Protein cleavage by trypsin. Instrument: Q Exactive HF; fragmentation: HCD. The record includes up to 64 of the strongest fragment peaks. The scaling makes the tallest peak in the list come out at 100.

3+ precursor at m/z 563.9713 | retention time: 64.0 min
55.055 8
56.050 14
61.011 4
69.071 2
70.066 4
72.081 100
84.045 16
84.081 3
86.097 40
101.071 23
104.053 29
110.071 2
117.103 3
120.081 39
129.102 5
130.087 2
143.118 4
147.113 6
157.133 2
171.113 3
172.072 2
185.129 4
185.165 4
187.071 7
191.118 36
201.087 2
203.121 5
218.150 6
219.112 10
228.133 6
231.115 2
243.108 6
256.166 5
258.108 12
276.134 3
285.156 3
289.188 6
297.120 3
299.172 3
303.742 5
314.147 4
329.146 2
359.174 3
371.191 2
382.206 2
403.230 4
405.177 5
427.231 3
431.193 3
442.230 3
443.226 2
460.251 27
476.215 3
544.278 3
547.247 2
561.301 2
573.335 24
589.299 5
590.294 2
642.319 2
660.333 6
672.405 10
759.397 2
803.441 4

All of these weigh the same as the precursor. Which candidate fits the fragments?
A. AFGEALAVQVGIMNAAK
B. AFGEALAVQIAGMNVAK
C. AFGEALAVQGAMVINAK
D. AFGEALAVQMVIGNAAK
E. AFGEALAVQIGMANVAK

Option D.

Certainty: 0.99
Fragment assignments: 72.08 immonium V | 84.05 immonium E-H2O | 84.08 immonium K-NH3 | 86.10 immonium L/I | 101.07 immonium Q | 104.05 immonium M | 120.08 immonium F | 129.10 y1-H2O | 130.09 y1-NH3 | 143.12 internal AV-CO | 147.11 y1 | 157.13 internal AL-CO | 171.11 internal AV | 172.07 internal GN | 185.13 internal AL | 187.07 internal GE | 191.12 a2 | 201.09 internal EA | 203.12 internal MV-CO | 218.15 y2 | 219.11 b2 | 228.13 internal VQ | 231.12 internal MV | 243.11 internal GNA | 256.17 internal ALA | 258.11 internal GEA | 276.13 b3 | 285.16 internal IGN | 289.19 y3 | 299.17 internal AVQ | 314.15 internal GNAA | 359.17 internal VQM | 371.19 internal GEAL | 403.23 y4 | 405.18 b4 | 443.23 y5-NH3 | 460.25 y5 | 476.22 b5 | 561.30 a6 | 573.34 y6 | 589.30 b6 | 642.32 b7-H2O | 660.33 b7 | 672.41 y7 | 759.40 b8 | 803.44 y8